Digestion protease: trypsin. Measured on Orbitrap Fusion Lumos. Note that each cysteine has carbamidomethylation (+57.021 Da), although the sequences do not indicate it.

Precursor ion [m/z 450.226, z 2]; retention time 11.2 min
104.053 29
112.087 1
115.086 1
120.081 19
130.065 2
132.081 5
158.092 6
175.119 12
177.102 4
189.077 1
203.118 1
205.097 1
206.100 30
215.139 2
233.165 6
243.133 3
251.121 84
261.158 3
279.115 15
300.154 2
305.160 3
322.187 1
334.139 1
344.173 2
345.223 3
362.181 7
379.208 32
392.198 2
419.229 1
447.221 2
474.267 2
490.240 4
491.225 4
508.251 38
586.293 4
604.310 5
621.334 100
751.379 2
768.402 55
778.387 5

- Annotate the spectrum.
  104.05 immonium M
112.09 immonium R-NH3
120.08 immonium F
158.09 y1-NH3
175.12 y1
177.10 internal GF-CO
205.10 internal GF
215.14 internal LE-CO
233.17 internal FL-CO
243.13 internal LE
251.12 a2
261.16 internal FL
279.12 b2
300.15 internal LEG
305.16 y2-NH3
322.19 y2
334.14 internal EGF
362.18 y3-NH3
379.21 y3
392.20 b3
447.22 internal FLEG
490.24 y4-H2O
491.23 y4-NH3
508.25 y4
604.31 y5-NH3
621.33 y5
751.38 y6-NH3
768.40 y6

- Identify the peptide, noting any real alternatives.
  MFLEGFR (prob. 99%)